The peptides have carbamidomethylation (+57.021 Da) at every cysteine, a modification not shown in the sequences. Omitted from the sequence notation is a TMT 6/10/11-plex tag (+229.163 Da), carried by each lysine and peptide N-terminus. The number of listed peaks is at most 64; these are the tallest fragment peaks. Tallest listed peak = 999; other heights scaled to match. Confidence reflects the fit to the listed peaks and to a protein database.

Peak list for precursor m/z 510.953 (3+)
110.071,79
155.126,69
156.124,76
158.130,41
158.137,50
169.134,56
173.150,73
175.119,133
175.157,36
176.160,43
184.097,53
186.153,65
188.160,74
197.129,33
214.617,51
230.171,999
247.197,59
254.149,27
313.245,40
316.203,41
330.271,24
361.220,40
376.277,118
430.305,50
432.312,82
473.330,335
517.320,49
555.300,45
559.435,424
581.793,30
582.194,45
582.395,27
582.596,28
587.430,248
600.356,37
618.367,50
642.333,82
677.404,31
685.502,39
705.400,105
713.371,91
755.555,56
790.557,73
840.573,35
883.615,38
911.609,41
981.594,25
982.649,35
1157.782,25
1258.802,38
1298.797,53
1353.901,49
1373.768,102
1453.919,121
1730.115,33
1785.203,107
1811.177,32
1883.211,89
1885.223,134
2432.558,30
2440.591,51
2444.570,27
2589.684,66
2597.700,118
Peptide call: LSSTSLASGHSVR
Reliability: 90%
Modifications: only the fixed ones
Explained intensity: 32%
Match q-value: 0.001
Protein match: Serine/threonine-protein kinase D2 (PRKD2, Q9BZL6)
Measured neutral mass: 1529.837 Da
Stretches of unproven order: L1-S3, G9-H10, S11-V12
Peaks accounted for:
175.119 → y1
361.220 → y3
555.300 → y5
642.333 → y6
713.371 → y7
517.320 → b3
618.367 → b4
705.400 → b5
600.356 → b4-H2O
677.404 → a5
110.071 → immonium H
230.171 → intact tag

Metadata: Material from Homo sapiens was analysed. The sample: strain: iPSC line with NKX2-1 GFP and SFTPC tdTomato reporters; material: iPSC-derived alveolar epithelial type 2 cells; genotype: doxycycline-inducible KRAS G12D in AAVS1; extract: whole proteome; tmt mix: doxycycline vs vehicle. Digestion: trypsin. What were the spectra measured on? Q Exactive HF-X. Peaks come from MaxQuant's processed lists, in which most multiply charged fragments are given as 1+.